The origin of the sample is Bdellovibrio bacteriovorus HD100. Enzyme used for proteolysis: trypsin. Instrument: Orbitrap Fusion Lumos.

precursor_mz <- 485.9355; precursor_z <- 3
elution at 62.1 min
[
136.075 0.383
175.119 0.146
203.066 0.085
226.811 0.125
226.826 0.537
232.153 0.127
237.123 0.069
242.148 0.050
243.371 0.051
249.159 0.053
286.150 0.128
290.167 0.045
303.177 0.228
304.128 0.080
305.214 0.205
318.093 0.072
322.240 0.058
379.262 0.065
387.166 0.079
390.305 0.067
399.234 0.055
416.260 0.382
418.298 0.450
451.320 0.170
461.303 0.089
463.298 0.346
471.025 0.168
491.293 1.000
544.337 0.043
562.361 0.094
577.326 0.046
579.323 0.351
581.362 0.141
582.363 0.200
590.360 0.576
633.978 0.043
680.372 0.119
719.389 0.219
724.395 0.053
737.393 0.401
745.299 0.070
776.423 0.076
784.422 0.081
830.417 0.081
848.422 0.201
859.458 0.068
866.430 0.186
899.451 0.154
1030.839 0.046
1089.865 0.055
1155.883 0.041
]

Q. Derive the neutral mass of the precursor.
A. Mass (neutral) 1454.785 Da, computed as (m/z − 1.00728) × 3.

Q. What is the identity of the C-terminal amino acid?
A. Arginine (R).

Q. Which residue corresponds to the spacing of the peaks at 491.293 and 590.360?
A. Subtraction gives 99.067, which matches the residue mass of valine (V) (99.068).

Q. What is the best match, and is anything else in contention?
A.
#1 [+304.2071]-WVEGTYIQR | 99%

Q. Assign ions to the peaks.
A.
| m/z | ion |
|---|---|
| 136.075 | immonium Y |
| 175.119 | y1 |
| 242.148 | int IQ |
| 286.150 | y2-NH3 |
| 290.167 | y4++ |
| 303.177 | y2 |
| 305.214 | whole tag |
| 399.234 | y3-NH3 |
| 416.260 | y3 |
| 463.298 | a1 |
| 491.293 | b1 |
| 562.361 | a2 |
| 579.323 | y4 |
| 590.360 | b2 |
| 680.372 | y5 |
| 719.389 | y6-H2O |
| 737.393 | y6 |
| 776.423 | b4 |
| 848.422 | y7-H2O |
| 859.458 | b5-H2O |
| 866.430 | y7 |

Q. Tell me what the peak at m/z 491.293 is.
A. m/z 491.293 represents b1, namely the first residue (W), charge 1+.

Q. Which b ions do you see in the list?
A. b1, b2 and b4.